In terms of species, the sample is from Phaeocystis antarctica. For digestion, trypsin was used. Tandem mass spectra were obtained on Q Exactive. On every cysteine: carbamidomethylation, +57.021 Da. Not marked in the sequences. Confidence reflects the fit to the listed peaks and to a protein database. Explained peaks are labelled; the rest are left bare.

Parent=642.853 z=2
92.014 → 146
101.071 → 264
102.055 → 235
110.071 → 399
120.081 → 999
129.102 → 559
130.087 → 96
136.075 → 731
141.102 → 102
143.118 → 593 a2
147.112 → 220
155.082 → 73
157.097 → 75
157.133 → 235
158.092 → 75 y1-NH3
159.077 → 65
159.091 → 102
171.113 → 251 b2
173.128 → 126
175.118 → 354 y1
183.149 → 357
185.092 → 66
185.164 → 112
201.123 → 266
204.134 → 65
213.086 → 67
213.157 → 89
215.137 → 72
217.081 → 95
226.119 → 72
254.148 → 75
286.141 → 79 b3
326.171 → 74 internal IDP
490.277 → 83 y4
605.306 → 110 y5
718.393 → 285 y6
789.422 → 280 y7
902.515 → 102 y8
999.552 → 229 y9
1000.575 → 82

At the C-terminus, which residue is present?
That is arginine (R).

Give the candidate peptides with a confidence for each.
  GIDPLALDMLAR, probability 99%

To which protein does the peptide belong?
T-complex protein 1 subunit zeta (PANT1444_LOCUS1413, A0A7S0DY82), residues 300 to 311.

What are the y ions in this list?
y1, y4, y5, y6, y7, y8 and y9.

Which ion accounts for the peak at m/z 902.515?
m/z 902.515 is labelled y8, which refers to the last 8 residues (LALDMLAR), charge 1+.

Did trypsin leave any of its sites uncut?
No missed cleavages.